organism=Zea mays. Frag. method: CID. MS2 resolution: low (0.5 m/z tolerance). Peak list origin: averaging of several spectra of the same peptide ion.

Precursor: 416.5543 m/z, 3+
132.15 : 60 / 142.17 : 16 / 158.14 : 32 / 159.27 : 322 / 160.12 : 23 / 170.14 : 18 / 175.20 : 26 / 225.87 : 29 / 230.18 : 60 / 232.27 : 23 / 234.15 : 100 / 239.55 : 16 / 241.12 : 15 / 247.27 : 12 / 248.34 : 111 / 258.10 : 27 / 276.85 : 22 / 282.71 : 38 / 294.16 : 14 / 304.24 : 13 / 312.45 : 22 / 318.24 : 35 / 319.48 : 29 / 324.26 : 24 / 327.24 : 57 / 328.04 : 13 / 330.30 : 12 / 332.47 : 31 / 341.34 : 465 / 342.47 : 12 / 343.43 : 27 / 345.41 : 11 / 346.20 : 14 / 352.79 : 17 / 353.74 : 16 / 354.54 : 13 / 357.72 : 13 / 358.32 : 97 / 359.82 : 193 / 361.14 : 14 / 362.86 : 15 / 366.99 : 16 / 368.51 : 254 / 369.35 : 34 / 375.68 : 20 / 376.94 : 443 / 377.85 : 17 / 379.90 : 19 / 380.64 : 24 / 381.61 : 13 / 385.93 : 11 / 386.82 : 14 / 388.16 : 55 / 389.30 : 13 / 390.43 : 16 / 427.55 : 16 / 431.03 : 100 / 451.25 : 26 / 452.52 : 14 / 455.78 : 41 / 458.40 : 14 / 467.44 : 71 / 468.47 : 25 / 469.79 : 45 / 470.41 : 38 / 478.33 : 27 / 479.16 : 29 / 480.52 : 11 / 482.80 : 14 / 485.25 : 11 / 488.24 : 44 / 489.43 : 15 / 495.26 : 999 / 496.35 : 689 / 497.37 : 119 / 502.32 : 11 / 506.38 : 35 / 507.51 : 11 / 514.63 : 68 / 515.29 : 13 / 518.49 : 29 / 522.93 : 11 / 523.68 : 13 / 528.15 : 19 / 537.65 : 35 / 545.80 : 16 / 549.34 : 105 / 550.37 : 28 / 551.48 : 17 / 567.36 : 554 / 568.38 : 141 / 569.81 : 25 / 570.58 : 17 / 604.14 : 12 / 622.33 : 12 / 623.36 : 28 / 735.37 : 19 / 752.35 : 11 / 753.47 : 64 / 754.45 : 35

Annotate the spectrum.
y1: 175.20
y2: 232.27
y5: 567.36
y6: 753.47
b1: 358.32
b2: 495.26
b2++: 248.34
b3++: 341.34
b4++: 376.94
y1-NH3: 158.14
y5-H2O: 549.34
a2: 467.44
W immonium: 159.27
y5 iso1: 568.38
y6 iso1: 754.45

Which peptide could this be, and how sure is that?
#1 [TMT6plex]-QHWATYGR | 99%

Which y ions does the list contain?
y1, y2, y5 and y6.